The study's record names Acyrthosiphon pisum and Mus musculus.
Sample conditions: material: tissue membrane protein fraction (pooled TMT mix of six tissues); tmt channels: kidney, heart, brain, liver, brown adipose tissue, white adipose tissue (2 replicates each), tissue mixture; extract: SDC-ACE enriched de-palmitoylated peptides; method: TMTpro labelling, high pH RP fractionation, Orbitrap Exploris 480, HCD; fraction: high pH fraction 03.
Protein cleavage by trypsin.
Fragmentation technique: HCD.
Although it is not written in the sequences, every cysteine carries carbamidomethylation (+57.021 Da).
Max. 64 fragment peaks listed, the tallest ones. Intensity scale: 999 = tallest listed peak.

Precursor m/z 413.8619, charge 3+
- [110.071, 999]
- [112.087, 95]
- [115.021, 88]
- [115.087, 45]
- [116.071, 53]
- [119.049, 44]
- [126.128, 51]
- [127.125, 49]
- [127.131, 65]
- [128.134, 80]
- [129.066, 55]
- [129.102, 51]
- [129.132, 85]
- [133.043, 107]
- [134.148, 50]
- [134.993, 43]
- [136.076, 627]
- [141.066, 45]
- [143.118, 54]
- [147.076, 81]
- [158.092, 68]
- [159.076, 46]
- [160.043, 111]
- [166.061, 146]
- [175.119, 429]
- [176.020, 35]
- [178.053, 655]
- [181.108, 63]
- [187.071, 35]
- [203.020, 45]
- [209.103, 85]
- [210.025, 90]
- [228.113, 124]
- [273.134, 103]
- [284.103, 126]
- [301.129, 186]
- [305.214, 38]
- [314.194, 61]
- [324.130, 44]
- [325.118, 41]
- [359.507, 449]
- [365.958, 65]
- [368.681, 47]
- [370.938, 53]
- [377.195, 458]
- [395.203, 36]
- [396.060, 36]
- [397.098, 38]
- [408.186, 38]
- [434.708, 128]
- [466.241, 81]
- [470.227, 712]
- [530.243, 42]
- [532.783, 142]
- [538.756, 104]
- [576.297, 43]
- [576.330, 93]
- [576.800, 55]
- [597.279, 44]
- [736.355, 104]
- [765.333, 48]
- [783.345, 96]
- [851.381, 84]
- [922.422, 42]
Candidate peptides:
#1 YHADCYVRR (confidence 99%)
PTMs: only the fixed ones
Chemical formula: C53H78N18O15S
Precursor mass error: +1.9 ppm
Cleavages seen: 5 of 8
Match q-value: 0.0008
Protein match: 1-acyl-sn-glycerol-3-phosphate acyltransferase delta (Agpat4, Q8K4X7)
Protein's organism: Mus musculus
Measured neutral mass: 1238.564 Da
Stretches of unproven order: C5-R8
Identified fragments: imm H (110.071), imm R-NH3 (112.087), imm C(cam) (133.043), imm Y (136.076), y1-NH3 (158.092), AD-CO internal (159.076), y1 (175.119), HA-CO internal (181.108), AD internal (187.071), HA internal (209.103), a2 (273.134), b2 (301.129), y2-NH3 (314.194), HAD internal (324.130), y8+++ (359.507), y5-NH3++ (368.681), y5++ (377.195), p-NH3+++ (408.186), y6++ (434.708), y7++ (470.227), y8-NH3++ (530.243), y8++ (538.756), y4-NH3 (576.330), y5-NH3 (736.355), y6-NH3 (851.381), y7-NH3 (922.422)